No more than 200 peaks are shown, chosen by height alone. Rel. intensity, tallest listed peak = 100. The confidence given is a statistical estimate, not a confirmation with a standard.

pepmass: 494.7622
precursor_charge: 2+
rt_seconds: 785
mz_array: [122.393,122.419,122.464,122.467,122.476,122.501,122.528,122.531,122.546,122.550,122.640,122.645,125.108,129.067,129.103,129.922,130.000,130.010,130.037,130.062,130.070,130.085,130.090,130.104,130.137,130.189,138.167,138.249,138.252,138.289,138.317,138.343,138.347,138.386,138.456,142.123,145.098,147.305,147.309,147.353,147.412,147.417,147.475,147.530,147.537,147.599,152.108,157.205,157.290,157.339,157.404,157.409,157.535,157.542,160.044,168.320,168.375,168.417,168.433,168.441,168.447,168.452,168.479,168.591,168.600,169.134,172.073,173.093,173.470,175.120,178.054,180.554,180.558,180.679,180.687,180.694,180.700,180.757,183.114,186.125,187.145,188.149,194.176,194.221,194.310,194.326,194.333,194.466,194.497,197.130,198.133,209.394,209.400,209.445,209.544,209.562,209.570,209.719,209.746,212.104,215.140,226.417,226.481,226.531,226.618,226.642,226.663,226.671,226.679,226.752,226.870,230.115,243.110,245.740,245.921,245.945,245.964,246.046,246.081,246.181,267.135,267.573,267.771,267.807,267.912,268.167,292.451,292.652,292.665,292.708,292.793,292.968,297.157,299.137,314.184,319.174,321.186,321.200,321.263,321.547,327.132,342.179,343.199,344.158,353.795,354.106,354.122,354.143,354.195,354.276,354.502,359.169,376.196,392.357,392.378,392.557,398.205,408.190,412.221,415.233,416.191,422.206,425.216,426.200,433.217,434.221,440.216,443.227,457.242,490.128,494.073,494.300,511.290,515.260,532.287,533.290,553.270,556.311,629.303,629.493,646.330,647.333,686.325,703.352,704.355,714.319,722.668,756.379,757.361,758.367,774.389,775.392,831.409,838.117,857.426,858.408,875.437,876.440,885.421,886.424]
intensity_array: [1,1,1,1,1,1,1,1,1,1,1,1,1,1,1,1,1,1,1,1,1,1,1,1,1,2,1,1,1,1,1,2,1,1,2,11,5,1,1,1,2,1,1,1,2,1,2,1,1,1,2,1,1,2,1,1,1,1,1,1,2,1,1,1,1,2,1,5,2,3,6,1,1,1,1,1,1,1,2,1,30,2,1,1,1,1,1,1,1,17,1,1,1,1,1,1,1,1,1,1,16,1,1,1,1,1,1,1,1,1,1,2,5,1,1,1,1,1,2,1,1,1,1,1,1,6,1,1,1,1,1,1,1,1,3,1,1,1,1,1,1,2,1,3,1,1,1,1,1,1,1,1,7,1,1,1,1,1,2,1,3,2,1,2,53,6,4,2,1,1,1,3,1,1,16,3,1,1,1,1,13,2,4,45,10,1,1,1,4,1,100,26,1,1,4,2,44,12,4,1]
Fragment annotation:
| m/z | ion |
|---|---|
| 175.12 | y1 +R |
| 319.17 | y3 +GS |
| 376.20 | y4 +G |
| 433.22 | y5 +G |
| 532.29 | y6 +V |
| 646.33 | y7 +N |
| 703.35 | y8 +G |
| 774.39 | y9 +A |
| 875.44 | y10 +T |
| 215.14 | b2 +IT |
| 343.20 | b4 +AG |
| 457.24 | b5 +N |
| 556.31 | b6 +V |
| 359.17 | y4-NH3 |
| 416.19 | y5-NH3 |
| 515.26 | y6-NH3 |
| 629.30 | y7-NH3 |
| 686.33 | y8-NH3 |
| 756.38 | y9-H2O |
| 757.36 | y9-NH3 |
| 857.43 | y10-H2O |
| 858.41 | y10-NH3 |
| 197.13 | b2-H2O |
| 268.17 | b3-H2O |
| 440.22 | b5-NH3 |
| 187.15 | a2 |
| 129.07 | internal-AG |
| 145.10 | internal-TA-CO |
| 172.07 | internal-GN |
| 173.09 | internal-TA |
| 212.10 | internal-TAG-H2O |
| 230.12 | internal-TAG |
| 243.11 | internal-AGN |
| 342.18 | internal-AGNV |
| 344.16 | internal-TAGN |
| 188.15 | a2 iso1 |
| 198.13 | b2-H2O iso1 |
| 434.22 | y5 iso1 |
| 533.29 | y6 iso1 |
| 647.33 | y7 iso1 |
| 704.36 | y8 iso1 |
| 758.37 | y9-NH3 iso1 |
| 775.39 | y9 iso1 |
| 876.44 | y10 iso1 |
First choice: ITAGNVGGGSR (confidence 99%)
Molecular formula: C39H69N15O15 | Calculated monoisotopic mass: 987.5098 Da | Mass error: +0.1 ppm | Intensity explained: 71% | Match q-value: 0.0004 | Protein's organism: Kuenenia stuttgartiensis | Measured neutral mass: 987.510 Da | Residues the ladder does not order: G9-S10

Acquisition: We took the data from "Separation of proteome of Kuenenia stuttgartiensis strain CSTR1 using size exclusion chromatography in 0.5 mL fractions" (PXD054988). Sample source (organism): Candidatus Kuenenia stuttgartensis. Conditions of this sample: run type: fraction series; strain: CSTR1; material: cell extract; extract: size exclusion fraction F4 (0.5 mL); fraction: F4. Proteins were digested with trypsin. Acquisition details: instrument Orbitrap Fusion, fragmentation HCD.